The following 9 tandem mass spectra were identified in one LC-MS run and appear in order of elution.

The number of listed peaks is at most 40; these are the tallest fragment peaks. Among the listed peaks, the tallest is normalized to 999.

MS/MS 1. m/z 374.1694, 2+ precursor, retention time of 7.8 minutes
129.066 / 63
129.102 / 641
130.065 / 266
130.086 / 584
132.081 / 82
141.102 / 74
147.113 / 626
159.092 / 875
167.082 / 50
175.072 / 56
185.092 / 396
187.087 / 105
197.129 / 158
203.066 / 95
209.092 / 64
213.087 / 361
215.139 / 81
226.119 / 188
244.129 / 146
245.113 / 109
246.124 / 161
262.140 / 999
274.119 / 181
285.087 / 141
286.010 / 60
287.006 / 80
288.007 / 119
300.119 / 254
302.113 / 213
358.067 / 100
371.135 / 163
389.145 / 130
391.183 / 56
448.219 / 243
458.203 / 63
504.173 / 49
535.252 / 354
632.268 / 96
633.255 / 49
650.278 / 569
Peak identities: [(147.113, "y1"), (262.140, "y2"), (129.066, "b2"), (226.119, "b3"), (129.102, "y1-H2O"), (130.086, "y1-NH3"), (244.129, "y2-H2O"), (245.113, "y2-NH3")]
Possible peptides: {"AGPEMDK": "90%"}
Mods: none; Mass error: -3.5 ppm; Precursor neutral mass: 746.324 Da

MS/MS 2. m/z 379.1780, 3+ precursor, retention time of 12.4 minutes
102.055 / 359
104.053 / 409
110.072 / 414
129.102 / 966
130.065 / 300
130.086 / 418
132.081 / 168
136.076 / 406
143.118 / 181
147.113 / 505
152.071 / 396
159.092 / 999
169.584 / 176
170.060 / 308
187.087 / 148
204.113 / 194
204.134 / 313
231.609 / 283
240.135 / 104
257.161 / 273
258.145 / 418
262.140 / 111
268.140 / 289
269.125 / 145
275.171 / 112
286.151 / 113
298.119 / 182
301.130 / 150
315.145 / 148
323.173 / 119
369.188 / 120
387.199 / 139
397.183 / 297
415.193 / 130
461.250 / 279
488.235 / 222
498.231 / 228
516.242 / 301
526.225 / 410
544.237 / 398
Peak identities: [(147.113, "y1"), (275.171, "y2"), (461.250, "y3"), (286.151, "b2"), (415.193, "b3"), (544.237, "b4"), (129.102, "y1-H2O"), (130.086, "y1-NH3"), (257.161, "y2-H2O"), (258.145, "y2-NH3"), (268.140, "b2-H2O"), (269.125, "b2-NH3"), (397.183, "b3-H2O"), (526.225, "b4-H2O"), (102.055, "a1"), (387.199, "a3"), (516.242, "a4"), (315.145, "internal-WQ"), (104.053, "Imm-M"), (159.092, "Imm-W")]
Possible peptides: {"EREEMWQK": "99%"}
Mods: none; Mass error: -0.5 ppm; Precursor neutral mass: 1134.512 Da

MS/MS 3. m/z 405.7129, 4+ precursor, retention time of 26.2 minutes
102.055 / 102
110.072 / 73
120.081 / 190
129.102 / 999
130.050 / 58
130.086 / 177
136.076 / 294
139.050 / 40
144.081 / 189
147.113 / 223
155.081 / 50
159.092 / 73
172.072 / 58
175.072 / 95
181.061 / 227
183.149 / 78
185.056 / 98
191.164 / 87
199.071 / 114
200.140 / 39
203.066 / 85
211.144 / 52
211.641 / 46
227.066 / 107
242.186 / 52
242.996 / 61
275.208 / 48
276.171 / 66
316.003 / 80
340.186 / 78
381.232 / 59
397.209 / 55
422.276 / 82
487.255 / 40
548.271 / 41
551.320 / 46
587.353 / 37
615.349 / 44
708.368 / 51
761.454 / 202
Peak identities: [(147.113, "y1"), (275.208, "y2"), (422.276, "y3"), (211.641, "y3^2"), (551.320, "y4"), (761.454, "y6"), (381.232, "y6^2"), (587.353, "y10^2"), (129.102, "y1-H2O"), (130.086, "y1-NH3"), (227.066, "b2-H2O"), (102.055, "a1"), (340.186, "internal-PLE"), (487.255, "internal-PLEF"), (615.349, "internal-PLEFK"), (120.081, "Imm-F")]
Possible peptides: {"EDDSGNLKPLEFKK": "90%"}
Mods: none; Mass error: +1.4 ppm; Precursor neutral mass: 1618.822 Da

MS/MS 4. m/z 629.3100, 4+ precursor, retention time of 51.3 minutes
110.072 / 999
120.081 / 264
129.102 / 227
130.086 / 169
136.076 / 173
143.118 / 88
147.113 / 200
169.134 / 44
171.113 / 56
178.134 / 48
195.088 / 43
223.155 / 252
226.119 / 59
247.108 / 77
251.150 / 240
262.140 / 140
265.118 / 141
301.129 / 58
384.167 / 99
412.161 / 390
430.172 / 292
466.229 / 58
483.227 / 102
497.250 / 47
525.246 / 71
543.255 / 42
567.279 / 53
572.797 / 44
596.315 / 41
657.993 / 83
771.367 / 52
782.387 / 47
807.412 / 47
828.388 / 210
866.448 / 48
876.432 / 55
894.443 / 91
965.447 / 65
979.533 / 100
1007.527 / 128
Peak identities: [(147.113, "y1"), (262.140, "y2"), (466.229, "y4"), (567.279, "y5"), (771.367, "y7"), (828.388, "y8"), (965.447, "y9"), (483.227, "y9^2"), (657.993, "y18^3"), (430.172, "b3"), (543.255, "b4"), (129.102, "y1-H2O"), (130.086, "y1-NH3"), (412.161, "b3-H2O"), (525.246, "b4-H2O"), (265.118, "a2"), (195.088, "internal-HG"), (223.155, "internal-HL-CO"), (251.150, "internal-HL"), (301.129, "internal-YH"), (497.250, "internal-NREP"), (596.315, "internal-PVNRE"), (110.072, "Imm-H"), (120.081, "Imm-F"), (136.076, "Imm-Y")]
Possible peptides: {"EYHLPVNREPNSLHGGFTGFDK": "90%"}
Mods: none; Mass error: +0.8 ppm; Precursor neutral mass: 2513.211 Da

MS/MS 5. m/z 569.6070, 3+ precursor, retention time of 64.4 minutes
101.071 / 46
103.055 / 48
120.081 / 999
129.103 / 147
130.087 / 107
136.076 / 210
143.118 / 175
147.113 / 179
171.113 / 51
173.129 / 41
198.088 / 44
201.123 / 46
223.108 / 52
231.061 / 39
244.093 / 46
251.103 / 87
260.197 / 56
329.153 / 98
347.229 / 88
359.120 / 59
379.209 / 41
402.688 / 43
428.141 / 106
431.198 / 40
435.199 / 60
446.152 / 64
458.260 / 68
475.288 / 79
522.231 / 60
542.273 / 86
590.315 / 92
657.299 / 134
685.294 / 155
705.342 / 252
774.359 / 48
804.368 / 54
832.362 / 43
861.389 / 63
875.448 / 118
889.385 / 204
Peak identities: [(147.113, "y1"), (260.197, "y2"), (347.229, "y3"), (475.288, "y4"), (590.315, "y5"), (705.342, "y6"), (875.448, "y8"), (435.199, "b3"), (522.231, "b4"), (685.294, "b5"), (832.362, "b6"), (889.385, "b7"), (129.103, "y1-H2O"), (130.087, "y1-NH3"), (458.260, "y4-NH3"), (251.103, "a2"), (657.299, "a5"), (804.368, "a6"), (861.389, "a7"), (143.118, "internal-GL-CO"), (171.113, "internal-GL"), (173.129, "internal-SI-CO"), (201.123, "internal-SI"), (231.061, "internal-DD"), (244.093, "internal-DQ"), (359.120, "internal-DDQ"), (446.152, "internal-DDQS"), (101.071, "Imm-Q"), (120.081, "Imm-F"), (136.076, "Imm-Y")]
Possible peptides: {"DYRSYFGLDDQSIK": "99%"}
Mods: none; Mass error: +2.6 ppm; Precursor neutral mass: 1705.799 Da

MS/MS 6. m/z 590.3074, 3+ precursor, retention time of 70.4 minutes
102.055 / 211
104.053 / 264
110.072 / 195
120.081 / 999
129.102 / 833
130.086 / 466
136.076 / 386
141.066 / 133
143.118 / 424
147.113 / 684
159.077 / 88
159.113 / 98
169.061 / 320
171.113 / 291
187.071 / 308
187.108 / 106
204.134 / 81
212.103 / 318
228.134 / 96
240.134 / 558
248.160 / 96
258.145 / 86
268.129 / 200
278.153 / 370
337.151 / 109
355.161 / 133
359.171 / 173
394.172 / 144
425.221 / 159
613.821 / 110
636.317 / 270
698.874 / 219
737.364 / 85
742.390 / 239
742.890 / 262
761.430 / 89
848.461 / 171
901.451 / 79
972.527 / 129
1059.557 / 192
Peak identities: [(147.113, "y1"), (278.153, "y2"), (425.221, "y3"), (636.317, "y5"), (737.364, "y6"), (613.821, "y10^2"), (698.874, "y12^2"), (742.390, "y13^2"), (187.071, "b2"), (129.102, "y1-H2O"), (130.086, "y1-NH3"), (169.061, "b2-H2O"), (268.129, "b3-H2O"), (355.161, "b4-H2O"), (901.451, "b9-H2O"), (102.055, "a1"), (159.077, "a2"), (258.145, "a3"), (143.118, "internal-GL-CO"), (159.113, "internal-VS-CO"), (171.113, "internal-GL"), (187.108, "internal-VS"), (212.103, "internal-PN"), (359.171, "internal-PNF"), (104.053, "Imm-M"), (120.081, "Imm-F"), (136.076, "Imm-Y"), (742.890, "y13^2+i")]
Possible peptides: {"EGVSGLYRGITPNFMK": "99%"}
Mods: none; Mass error: +1.5 ppm; Precursor neutral mass: 1767.900 Da

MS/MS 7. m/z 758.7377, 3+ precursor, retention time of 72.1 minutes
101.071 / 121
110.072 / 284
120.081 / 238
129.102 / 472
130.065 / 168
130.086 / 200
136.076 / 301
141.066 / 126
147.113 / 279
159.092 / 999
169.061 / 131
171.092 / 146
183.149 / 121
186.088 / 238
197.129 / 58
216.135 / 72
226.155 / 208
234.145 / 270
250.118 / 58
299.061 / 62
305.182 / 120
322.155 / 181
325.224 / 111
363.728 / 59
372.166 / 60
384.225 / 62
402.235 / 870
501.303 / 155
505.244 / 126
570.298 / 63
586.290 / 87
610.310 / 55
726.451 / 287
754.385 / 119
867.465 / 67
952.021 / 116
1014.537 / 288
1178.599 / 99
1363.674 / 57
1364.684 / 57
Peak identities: [(147.113, "y1"), (234.145, "y2"), (305.182, "y3"), (402.235, "y4"), (501.303, "y5"), (726.451, "y7"), (363.728, "y7^2"), (952.021, "y17^2"), (186.088, "b2"), (372.166, "b3"), (129.102, "y1-H2O"), (130.086, "y1-NH3"), (216.135, "y2-H2O"), (384.225, "y4-H2O"), (169.061, "b2-NH3"), (197.129, "internal-VP"), (226.155, "internal-PK"), (325.224, "internal-PKV"), (120.081, "Imm-F"), (136.076, "Imm-Y"), (159.092, "Imm-W")]
Possible peptides: {"ANWYFLLARSNPDPKVPASK": "90%"}
Mods: none; Mass error: -1.9 ppm; Precursor neutral mass: 2273.191 Da

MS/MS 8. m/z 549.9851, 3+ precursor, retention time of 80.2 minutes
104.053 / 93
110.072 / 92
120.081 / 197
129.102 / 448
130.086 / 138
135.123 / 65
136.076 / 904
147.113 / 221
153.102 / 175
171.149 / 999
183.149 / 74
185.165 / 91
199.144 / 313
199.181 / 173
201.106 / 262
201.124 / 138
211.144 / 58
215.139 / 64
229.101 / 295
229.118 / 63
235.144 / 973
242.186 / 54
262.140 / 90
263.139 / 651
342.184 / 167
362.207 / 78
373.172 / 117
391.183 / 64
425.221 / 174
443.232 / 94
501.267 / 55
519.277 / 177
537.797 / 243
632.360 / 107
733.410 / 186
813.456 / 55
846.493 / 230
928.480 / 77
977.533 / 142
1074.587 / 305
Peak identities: [(147.113, "y1"), (262.140, "y2"), (391.183, "y3"), (519.277, "y4"), (632.360, "y5"), (733.410, "y6"), (846.493, "y7"), (977.533, "y8"), (1074.587, "y9"), (537.797, "y9^2"), (199.144, "b2"), (362.207, "b3"), (129.102, "y1-H2O"), (130.086, "y1-NH3"), (373.172, "y3-H2O"), (501.267, "y4-H2O"), (171.149, "a2"), (183.149, "internal-LP-CO"), (201.106, "internal-PM-CO"), (211.144, "internal-LP"), (215.139, "internal-LT"), (229.101, "internal-PM"), (235.144, "internal-VY-CO"), (242.186, "internal-IK"), (263.139, "internal-VY"), (342.184, "internal-LPM"), (443.232, "internal-PMLT"), (104.053, "Imm-M"), (136.076, "Imm-Y")]
Possible peptides: {"VVYVLPMLTIKEDK": "99%"}
Mods: none; Mass error: +1.1 ppm; Precursor neutral mass: 1646.933 Da

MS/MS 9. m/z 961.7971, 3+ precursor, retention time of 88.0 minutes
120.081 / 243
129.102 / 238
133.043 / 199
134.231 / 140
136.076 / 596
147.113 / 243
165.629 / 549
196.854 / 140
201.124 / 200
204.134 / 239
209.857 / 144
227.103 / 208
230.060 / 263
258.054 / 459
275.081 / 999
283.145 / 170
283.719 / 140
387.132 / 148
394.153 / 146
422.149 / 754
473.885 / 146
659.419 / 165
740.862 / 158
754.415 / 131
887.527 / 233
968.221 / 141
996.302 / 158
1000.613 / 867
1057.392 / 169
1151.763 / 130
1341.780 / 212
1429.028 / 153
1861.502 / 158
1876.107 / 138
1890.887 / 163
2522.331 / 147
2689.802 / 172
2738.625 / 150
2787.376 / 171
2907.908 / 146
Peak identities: [(147.113, "y1"), (204.134, "y2"), (659.419, "y6"), (887.527, "y8"), (1000.613, "y9"), (1341.780, "y12"), (275.081, "b2"), (422.149, "b3"), (1057.392, "b8"), (129.102, "y1-H2O"), (258.054, "b2-NH3"), (133.043, "a1"), (394.153, "a3"), (227.103, "internal-PE"), (387.132, "internal-PEC(cam)"), (120.081, "Imm-F"), (136.076, "Imm-Y")]
Possible peptides: {"C(cam)NFYDNKDPEC(cam)VNNLLEVSRIVGK": "90%"}
Mods: carbamidomethylation on C1 and carbamidomethylation on C11; Mass error: +0.1 ppm; Precursor neutral mass: 2882.369 Da

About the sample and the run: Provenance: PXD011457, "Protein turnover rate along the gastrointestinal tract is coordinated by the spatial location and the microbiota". Sample organism: Mus musculus. Peptides were produced with trypsin as the protease. Fragmentation type: HCD.